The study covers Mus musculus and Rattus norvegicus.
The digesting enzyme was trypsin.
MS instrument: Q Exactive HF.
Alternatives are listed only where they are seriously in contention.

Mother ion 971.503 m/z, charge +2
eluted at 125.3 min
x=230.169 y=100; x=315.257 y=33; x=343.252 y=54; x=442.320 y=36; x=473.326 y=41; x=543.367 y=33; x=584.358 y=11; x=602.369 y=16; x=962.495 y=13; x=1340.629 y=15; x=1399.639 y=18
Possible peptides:
1. (+229.16)-LVTPEDDEPDEPK(+229.16)	strong
Chemical formula: C79[13C]8H138N16[15N]2O31
Bonds covered: 5 of 12
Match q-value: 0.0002
Order taken from the database: P4-D10, P12-K13
Interpreted peaks: 230.169 = whole tag, 343.252 = b1, 473.326 = y2, 442.320 = b2, 315.257 = a1, 543.367 = b3, 1399.639 = y10, 602.369 = y3, 1340.629 = b10, 962.495 = parent-H2O²⁺, 584.358 = y3-H2O